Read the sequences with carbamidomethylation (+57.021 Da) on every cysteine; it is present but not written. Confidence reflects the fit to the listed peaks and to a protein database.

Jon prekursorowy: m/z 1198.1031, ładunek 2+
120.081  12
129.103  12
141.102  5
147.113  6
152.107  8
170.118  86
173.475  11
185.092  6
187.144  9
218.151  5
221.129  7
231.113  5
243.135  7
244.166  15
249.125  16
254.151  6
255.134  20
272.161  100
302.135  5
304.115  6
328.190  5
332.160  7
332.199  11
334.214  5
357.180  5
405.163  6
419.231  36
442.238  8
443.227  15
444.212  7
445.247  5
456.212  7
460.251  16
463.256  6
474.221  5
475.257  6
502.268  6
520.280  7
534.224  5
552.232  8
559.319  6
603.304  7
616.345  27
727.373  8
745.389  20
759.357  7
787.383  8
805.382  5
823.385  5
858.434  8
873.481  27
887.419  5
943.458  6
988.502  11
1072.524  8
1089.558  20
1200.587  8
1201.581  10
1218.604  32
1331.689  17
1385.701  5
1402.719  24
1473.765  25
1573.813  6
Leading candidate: GK[hydroxyisobutyryl]FTTSDVAAIETDKEGVQNAK
Certainty: 0.90
Next best: none in contention
Monoisotopic mass: 2394.1914 Da
Precursor mass error: +0.1 ppm
Intensity explained: 72%
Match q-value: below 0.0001
Source protein: Hexokinase-1 (Hk1, P17710)
Position in protein: 388-409
Observed mass: 2394.192 Da
Stretches of unproven order: G1-K2, T5-D7
Ions assigned:
y1: 147.113
y2: 218.151
y3: 332.199
y4: 460.251
y5: 559.319
y6: 616.345
y7: 745.389
y8: 873.481
y9: 988.502
y10: 1089.558
y11: 1218.604
y12: 1331.689
y13: 1402.719
y14: 1473.765
b2: 272.161
b3: 419.231
b4: 520.280
b7: 823.385
y1-H2O: 129.103
y4-NH3: 443.227
y7-H2O: 727.373
y10-NH3: 1072.524
y11-H2O: 1200.587
y11-NH3: 1201.581
y13-NH3: 1385.701
b2-H2O: 254.151
b2-NH3: 255.134
b4-H2O: 502.268
b7-H2O: 805.382
a2: 244.166
internal FT-CO: 221.129
internal FT-H2O: 231.113
internal IE: 243.135
internal FT: 249.125
internal SDV: 302.135
internal TSD: 304.115
internal DVAA: 357.180
internal TTSD: 405.163
internal K[hydroxyisobutyryl]FT-H2O: 445.247
internal K[hydroxyisobutyryl]FT: 463.256
internal ETDK: 474.221
F immonium: 120.081

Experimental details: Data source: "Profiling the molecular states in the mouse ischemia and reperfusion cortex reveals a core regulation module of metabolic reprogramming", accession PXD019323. Material from Mus musculus was analysed. Brain tissue lysed in 8 M urea, reduced, alkylated, trypsin digested; lactylpeptides enriched with pan anti-lactyllysine antibody beads; nanoLC (EASY-nLC 1000, 15 cm C18) on Q Exactive Plus, DDA top 12. The digestion used trypsin. Spectra were recorded on Q Exactive Plus using HCD fragmentation.